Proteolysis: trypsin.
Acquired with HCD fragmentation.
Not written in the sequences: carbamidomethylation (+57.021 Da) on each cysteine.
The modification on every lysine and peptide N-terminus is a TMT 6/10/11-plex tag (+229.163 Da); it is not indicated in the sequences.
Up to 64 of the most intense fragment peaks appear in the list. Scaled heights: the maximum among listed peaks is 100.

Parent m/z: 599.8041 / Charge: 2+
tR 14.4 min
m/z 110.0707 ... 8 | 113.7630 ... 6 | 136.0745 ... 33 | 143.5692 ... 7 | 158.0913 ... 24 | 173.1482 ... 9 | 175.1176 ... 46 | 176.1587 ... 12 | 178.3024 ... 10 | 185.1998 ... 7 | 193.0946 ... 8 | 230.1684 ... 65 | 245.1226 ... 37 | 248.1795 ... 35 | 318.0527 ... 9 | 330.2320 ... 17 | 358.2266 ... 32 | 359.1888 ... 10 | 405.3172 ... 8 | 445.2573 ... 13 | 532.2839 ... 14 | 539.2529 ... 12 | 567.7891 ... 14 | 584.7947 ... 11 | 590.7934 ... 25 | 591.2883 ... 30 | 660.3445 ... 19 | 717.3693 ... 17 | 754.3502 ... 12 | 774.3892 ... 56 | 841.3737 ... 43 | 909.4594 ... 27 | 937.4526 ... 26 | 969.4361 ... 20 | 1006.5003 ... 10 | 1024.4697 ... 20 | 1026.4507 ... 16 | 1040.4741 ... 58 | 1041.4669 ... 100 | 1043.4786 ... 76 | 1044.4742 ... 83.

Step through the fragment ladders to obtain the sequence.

Since the precursor at m/z 599.8041 has charge 2+, its neutral mass is 1197.594 Da.

With water plus a proton (19.018) as the starting point, the y ladder from the C-terminus reads:
y1 175.1176: +156.0998 = R
y? 539.2529: +364.1353 = a gap, not read here
y? 754.3502: +215.0973 = possibly N + T, or Q + S
y? 841.3737: +87.0235 = S
Intact peptide (MH+) less the final y ion: 357.23 = Q with the terminal +229.16

We read the b series from the N-terminus, starting from a proton (1.007):
b1 358.2266: +357.2193 = Q with the terminal +229.16
b2 445.2573: +87.0307 = S
b3 532.2839: +87.0266 = S
b4 660.3445: +128.0606 = Q
b5 717.3693: +57.0248 = G
b6 774.3892: +57.0199 = G
b7 937.4526: +163.0634 = Y
From the end of the b ladder to the whole peptide (MH+, less water): 243.14 = possibly R + S

From b 937.4526, y 175.1176 and the neutral mass: 87.04 = S

The peptide that matches is QSSQGGYSR, with a calculated mass of 1197.594 Da.

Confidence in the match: 99%
Fragment assignments:
175.1176 → y1
539.2529 → y5
754.3502 → y7
841.3737 → y8
358.2266 → b1
445.2573 → b2
532.2839 → b3
660.3445 → b4
717.3693 → b5
774.3892 → b6
937.4526 → b7
158.0913 → y1-NH3
245.1226 → y2-NH3
330.2320 → a1
909.4594 → a7
590.7934 → p-H2O^2
591.2883 → p-NH3^2
136.0745 → immonium Y
230.1684 → tag ion